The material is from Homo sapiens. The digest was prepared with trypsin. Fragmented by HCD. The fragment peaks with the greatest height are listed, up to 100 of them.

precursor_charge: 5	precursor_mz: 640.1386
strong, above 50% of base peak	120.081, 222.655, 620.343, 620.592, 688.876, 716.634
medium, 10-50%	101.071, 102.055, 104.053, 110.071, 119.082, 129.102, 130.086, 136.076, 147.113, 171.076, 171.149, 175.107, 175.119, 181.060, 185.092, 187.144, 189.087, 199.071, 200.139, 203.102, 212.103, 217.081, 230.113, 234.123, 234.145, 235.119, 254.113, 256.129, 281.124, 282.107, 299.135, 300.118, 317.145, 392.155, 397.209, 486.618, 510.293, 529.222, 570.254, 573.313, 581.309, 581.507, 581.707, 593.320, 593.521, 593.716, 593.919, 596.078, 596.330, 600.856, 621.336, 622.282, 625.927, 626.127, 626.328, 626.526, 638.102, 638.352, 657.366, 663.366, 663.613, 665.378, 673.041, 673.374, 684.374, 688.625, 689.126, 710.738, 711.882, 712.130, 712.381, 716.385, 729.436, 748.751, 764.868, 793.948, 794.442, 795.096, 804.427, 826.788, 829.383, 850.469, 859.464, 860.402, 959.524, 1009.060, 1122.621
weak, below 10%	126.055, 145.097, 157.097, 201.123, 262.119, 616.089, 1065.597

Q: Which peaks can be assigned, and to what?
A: 175.119 = y1, 222.655 = y3^2, 600.856 = y10^2, 665.378 = y11^2, 486.618 = y12^3, 793.948 = y13^2, 859.464 = y14^2, 573.313 = y14^3, 959.524 = y16^2, 1009.060 = y17^2, 673.041 = y17^3, 1065.597 = y18^2, 710.738 = y18^3, 1122.621 = y19^2, 748.751 = y19^3, 794.442 = y20^3, 826.788 = y21^3, 850.469 = y22^3, 217.081 = b2, 199.071 = b2-18, 300.118 = b3-18, 529.222 = b5-18, 102.055 = a1, 189.087 = a2, 299.135 = int(STQ-18), 317.145 = int(STQ), 101.071 = imm Q, 104.053 = imm M, 110.071 = imm H, 673.374 = y17^3 13C

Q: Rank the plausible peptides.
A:
1) ESTQTTAPHNIVSLMEKEKELALSDLRR (99%)

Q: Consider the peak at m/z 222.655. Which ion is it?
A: The ion at m/z 222.655 is y3^2, corresponding to the last 3 residues (LRR), charge 2+.

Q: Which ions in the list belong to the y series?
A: y1, y3, y10, y11, y12, y13, y14, y16, y17, y18, y19, y20, y21 and y22.